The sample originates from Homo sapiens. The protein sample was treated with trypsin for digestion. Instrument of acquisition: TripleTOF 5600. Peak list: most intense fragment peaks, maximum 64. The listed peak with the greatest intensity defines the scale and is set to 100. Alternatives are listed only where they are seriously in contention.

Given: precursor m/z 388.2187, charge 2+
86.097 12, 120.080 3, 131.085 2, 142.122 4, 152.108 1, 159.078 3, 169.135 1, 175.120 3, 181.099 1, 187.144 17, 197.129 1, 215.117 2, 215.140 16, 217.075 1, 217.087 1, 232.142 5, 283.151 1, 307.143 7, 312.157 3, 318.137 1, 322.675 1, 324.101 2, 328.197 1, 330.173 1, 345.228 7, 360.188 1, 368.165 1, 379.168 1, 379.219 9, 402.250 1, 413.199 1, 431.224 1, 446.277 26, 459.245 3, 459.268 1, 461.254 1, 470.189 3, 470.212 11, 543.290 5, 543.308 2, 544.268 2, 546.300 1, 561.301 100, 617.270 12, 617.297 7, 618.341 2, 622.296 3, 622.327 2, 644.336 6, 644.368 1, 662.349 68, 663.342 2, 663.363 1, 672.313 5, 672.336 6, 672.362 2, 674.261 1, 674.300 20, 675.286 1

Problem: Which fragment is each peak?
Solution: 86.097 = immonium L/I | 175.120 = y1 | 187.144 = a2 | 197.129 = b2-H2O | 215.117 = y2-NH3 | 215.140 = b2 | 232.142 = y2 | 312.157 = b3-H2O | 322.675 = y6-H2O 2+ | 328.197 = y3-NH3 | 330.173 = b3 | 345.228 = y3 | 379.219 = parent-H2O 2+ | 413.199 = b4-H2O | 446.277 = y4 | 543.290 = y5-H2O | 544.268 = y5-NH3 | 561.301 = y5 | 644.336 = y6-H2O | 662.349 = y6

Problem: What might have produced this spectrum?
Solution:
1. LTDTLGR [99%]

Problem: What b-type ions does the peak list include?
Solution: b2 and b3.

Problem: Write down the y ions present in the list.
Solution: y1, y2, y3, y4, y5 and y6.

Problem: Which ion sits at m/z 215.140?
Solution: The signal at m/z 215.140 corresponds to b2, namely the first 2 residues (LT), charge 1+.